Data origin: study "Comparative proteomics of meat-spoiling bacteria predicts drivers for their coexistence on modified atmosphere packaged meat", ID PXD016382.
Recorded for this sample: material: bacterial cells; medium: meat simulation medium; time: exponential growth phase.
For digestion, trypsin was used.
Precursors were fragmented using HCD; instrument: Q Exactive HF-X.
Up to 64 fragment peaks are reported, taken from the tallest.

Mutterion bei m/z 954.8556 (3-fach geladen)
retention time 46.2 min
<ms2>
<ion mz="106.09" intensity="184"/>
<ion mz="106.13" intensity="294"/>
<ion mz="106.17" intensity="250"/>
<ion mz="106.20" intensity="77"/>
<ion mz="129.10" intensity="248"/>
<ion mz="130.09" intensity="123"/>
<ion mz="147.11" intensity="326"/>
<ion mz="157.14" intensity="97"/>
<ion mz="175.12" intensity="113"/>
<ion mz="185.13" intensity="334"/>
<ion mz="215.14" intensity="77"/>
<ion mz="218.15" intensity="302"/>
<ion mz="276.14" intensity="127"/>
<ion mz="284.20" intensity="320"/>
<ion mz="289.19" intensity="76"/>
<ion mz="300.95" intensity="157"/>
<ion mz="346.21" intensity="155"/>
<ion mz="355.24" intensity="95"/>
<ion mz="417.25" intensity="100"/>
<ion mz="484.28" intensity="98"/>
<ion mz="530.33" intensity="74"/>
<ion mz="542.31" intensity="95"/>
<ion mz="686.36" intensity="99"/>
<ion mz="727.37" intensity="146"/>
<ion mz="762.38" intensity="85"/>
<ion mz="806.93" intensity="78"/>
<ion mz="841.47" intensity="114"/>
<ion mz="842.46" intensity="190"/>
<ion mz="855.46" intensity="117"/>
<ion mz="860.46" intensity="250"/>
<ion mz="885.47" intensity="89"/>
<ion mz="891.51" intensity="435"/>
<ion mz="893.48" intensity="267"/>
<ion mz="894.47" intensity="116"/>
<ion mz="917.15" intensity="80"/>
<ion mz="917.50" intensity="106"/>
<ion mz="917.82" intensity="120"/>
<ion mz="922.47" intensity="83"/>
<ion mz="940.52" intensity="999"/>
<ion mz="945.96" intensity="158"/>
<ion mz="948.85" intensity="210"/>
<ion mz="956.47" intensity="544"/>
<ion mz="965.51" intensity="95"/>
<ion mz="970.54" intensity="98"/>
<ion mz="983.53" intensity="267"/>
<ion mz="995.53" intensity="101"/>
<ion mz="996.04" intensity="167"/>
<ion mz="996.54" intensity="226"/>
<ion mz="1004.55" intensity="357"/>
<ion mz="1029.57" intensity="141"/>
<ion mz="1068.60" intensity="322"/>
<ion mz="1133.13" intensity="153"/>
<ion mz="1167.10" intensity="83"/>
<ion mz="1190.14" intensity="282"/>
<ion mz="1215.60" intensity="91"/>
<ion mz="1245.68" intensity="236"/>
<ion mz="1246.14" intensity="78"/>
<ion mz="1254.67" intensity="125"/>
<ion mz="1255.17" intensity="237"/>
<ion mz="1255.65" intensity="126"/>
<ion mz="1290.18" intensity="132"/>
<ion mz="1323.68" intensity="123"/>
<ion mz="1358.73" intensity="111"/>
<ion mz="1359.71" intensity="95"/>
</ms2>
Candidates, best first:
1. LAVAENEKQPVAQIWGSRPEEIAGAAK, 0.99
PTMs: none
Molecular formula: C126H204N36O40
Theoretical neutral mass: 2861.5036 Da
Precursor mass error: +14.5 ppm
Neutral mass: 2861.545 Da
Order not fixed by the main ion series: P10-V11, Q13-I14, W15-R18, P19-E21
Peak annotations: y18++ at 940.52, y19++ at 1004.55, b2+ at 185.13, y1+ at 147.11, y20++ at 1068.60, b3+ at 284.20, y2+ at 218.15, y22++ at 1190.14, b9+ at 983.53, y25+++ at 893.48, y24+++ at 860.46, y1-H2O+ at 129.10, y23++ isotope at 1255.17, y19-NH3++ isotope at 996.54, p-H2O+++ at 948.85, y16++ at 842.46, y19-NH3++ at 996.04, y4+ at 346.21, y21++ at 1133.13, b7+ at 727.37, b19-NH3++ at 1029.57, y24++ at 1290.18, y23++ at 1254.67, y1-NH3+ at 130.09, b8+ at 855.46, b26++ at 1358.73, y19-H2O++ at 995.53, y5+ at 417.25, y13++ at 686.36, b5+ at 484.28, a2+ at 157.14, b9-H2O+ at 965.51, b4+ at 355.24, y9+ at 885.47, b21++ at 1167.10, y26+++ at 917.15, y15++ at 806.93, y23-NH3++ at 1246.14, y3+ at 289.19, y6+ at 530.33